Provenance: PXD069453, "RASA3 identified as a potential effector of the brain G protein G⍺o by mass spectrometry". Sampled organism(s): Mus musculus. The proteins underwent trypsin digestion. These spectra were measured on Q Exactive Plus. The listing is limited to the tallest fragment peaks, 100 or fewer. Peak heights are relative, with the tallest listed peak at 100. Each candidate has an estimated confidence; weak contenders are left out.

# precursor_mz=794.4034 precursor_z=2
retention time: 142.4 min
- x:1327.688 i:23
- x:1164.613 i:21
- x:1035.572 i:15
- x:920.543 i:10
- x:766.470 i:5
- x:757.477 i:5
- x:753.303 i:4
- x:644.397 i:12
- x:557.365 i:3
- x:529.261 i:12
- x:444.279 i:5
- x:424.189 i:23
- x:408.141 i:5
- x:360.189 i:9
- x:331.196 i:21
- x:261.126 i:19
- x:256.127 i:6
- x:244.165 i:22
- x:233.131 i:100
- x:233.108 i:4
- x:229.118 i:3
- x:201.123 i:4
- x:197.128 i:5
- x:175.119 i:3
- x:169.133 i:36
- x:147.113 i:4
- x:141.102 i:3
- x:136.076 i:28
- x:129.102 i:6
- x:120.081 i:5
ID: M(+15.99)IYEDYISILSPK
ID confidence: 99%
Close rivals: none close
Chemical formula: C73H114N14O23S
Mass error: +1.3 ppm
Backbone bonds with an ion: 11 of 12
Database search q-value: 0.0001
Stretches of unproven order: M1-I2
Explained peaks: y1-H2O+ = 129.102, immonium Y = 136.076, y1+ = 147.113, b2-CH4SO+ = 197.128, internal IS = 201.123, a2+ = 233.131, y2+ = 244.165, b2+ = 261.126, y3+ = 331.196, b3-CH4SO+ = 360.189, internal YED = 408.141, b3+ = 424.189, y4+ = 444.279, y5+ = 557.365, y6+ = 644.397, y7+ = 757.477, y8+ = 920.543, y9+ = 1035.572, y10+ = 1164.613, y11+ = 1327.688